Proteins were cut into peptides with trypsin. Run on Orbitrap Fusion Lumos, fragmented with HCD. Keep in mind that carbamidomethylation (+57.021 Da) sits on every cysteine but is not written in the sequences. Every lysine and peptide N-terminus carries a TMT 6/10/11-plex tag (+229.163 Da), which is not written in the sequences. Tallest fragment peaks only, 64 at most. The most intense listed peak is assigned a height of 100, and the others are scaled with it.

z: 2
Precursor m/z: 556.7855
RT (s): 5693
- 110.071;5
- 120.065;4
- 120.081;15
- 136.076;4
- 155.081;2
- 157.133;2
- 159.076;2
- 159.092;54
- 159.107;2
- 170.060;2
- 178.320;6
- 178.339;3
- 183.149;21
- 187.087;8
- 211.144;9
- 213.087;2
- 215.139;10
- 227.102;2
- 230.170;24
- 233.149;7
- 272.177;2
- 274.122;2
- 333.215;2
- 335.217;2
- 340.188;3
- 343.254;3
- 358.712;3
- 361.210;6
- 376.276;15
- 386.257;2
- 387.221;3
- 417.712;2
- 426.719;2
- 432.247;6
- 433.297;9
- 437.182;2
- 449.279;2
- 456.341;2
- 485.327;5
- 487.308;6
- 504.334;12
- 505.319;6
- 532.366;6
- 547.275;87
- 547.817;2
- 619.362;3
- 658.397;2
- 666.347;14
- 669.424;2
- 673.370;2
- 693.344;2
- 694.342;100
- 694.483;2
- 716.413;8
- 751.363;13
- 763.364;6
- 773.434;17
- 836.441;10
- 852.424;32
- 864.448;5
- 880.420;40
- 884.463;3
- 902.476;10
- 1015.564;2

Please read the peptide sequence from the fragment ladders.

The precursor, m/z 556.7855 with charge state 2+, has neutral mass 1111.556 Da.

b ions in order from the N-terminus, measured from a proton (1.007):
b1 361.210: +360.203 = M with the terminal +229.16
b2 432.247: +71.037 = A
b3 547.275: +115.028 = D
b4 694.342: +147.067 = F
b5 880.420: +186.078 = W
Delta (MH+ - H2O - last b): 214.13 = possibly L/I + T (order not shown)

These steps get as far as MADFW[gap 214.13], leaving the gaps open.

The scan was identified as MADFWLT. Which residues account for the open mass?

LT accounts for the 214.13 gap (calc. 214.132).
The peptide's calculated mass is 1111.558 Da.

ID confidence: 0.98
What each peak is: 120.065 is y1, 120.081 is imm F, 159.092 is imm W, 215.139 is y2-H2O, 230.170 is cleaved tag, 233.149 is y2, 333.215 is a1, 361.210 is b1, 432.247 is b2, 547.275 is b3, 666.347 is a4, 694.342 is b4, 852.424 is a5, 880.420 is b5